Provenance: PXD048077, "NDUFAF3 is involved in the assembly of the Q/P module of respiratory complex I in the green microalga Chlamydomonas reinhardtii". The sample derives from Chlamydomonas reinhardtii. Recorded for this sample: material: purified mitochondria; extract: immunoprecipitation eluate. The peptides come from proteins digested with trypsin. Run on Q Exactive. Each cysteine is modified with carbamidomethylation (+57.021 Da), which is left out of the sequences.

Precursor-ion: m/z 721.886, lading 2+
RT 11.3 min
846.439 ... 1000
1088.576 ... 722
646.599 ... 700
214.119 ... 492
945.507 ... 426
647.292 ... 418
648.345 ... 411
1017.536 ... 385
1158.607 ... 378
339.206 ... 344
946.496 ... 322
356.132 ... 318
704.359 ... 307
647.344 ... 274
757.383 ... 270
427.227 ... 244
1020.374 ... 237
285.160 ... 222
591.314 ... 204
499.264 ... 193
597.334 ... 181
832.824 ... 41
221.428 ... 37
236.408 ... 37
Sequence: AAAAAAAVAAGGEEGKK - highly likely
Molecular formula: C60H103N19O22
Monoisotopic mass: 1441.7525 Da
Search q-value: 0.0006
Protein match: Uncharacterized protein (CHLRE_14g610351v5, A0A2K3CX83)
Species: Chlamydomonas reinhardtii
Measured neutral mass: 1441.757 Da
Peaks accounted for: 214.12 b3; 285.16 b4; 427.23 b6; 597.33 b8; 647.34 y6; 704.36 y7; 757.38 y8-H2O; 846.44 y9; 945.51 y10; 1158.61 y13